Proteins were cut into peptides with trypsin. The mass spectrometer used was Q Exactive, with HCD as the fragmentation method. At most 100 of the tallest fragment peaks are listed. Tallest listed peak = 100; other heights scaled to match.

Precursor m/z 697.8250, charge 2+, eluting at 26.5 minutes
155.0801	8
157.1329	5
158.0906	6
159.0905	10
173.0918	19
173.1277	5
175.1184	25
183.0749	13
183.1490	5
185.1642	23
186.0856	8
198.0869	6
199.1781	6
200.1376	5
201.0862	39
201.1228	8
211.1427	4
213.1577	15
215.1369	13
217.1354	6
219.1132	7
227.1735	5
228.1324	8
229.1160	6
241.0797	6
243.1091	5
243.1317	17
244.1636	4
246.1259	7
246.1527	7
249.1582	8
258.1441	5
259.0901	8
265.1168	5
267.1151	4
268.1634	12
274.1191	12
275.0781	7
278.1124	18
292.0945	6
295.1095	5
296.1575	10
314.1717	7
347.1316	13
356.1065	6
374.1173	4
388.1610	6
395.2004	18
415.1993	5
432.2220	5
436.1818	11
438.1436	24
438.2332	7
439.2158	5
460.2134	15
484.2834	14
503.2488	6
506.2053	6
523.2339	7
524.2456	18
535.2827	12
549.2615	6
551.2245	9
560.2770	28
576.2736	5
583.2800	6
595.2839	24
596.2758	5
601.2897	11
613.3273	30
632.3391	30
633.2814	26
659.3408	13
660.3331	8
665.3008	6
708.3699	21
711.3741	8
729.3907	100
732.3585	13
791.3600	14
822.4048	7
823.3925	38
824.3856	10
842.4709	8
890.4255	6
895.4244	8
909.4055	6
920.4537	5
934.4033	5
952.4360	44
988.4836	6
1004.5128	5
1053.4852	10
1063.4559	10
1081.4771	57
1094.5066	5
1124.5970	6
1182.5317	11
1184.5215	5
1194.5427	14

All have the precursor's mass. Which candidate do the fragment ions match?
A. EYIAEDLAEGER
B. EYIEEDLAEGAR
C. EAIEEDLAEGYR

Chosen: C (EAIEEDLAEGYR).

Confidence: confident
Matched peaks:
  158.09 y1-NH3
  173.09 a2
  175.12 y1
  183.07 b2-H2O
  201.09 b2
  296.16 b3-H2O
  314.17 b3
  356.11 int. EED-H2O
  374.12 int. EED
  395.20 y3
  524.25 y4
  595.28 y5
  708.37 y6
  823.39 y7
  952.44 y8
  1063.46 y9-H2O
  1081.48 y9